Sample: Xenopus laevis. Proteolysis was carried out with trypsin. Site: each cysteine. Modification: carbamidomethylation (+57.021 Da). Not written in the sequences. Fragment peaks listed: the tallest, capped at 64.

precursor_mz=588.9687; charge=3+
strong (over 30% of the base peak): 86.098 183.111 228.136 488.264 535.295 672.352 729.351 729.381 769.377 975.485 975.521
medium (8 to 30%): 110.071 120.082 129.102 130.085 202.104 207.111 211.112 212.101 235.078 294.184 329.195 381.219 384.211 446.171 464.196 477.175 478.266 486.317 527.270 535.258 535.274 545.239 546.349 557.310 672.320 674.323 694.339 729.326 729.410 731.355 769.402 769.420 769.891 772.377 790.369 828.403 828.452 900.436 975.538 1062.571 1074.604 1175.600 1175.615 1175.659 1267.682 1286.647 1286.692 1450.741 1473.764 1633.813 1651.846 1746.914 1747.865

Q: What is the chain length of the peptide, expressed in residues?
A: 16 residues.

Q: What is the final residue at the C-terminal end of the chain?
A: Lysine (K).

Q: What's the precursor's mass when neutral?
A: Evaluating 3 × (m/z − 1.00728) gives 1763.884 Da.

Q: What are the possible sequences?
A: INSM[+15.9949]QTVFVGHGPSFK (confidence 99%)

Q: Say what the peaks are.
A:
- 86.098: L/I immonium
- 729.381: y7
- 535.295: y5
- 975.521: y9
- 228.136: b2
- 769.377: y14(2+)
- 488.264: y9(2+)
- 672.352: y6
- 1633.813: y15-H2O
- 1651.846: y15
- 120.082: F immonium
- 769.891: y14(2+)+i
- 1175.615: y11
- 294.184: y2
- 1074.604: y10
- 1286.647: y12-NH3
- 1450.741: y13
- 828.452: y8
- 129.102: y1-H2O
- 1473.764: y14-CH4SO
- 772.377: b7-H2O
- 478.266: y4
- 211.112: b2-NH3
- 235.078: SM[+15.9949] internal
- 381.219: y3
- 130.085: y1-NH3
- 790.369: b7
- 110.071: H immonium

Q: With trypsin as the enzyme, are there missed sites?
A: Count: 0.

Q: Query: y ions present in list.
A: y2, y3, y4, y5, y6, y7, y8, y9, y10, y11, y13, y14 and y15.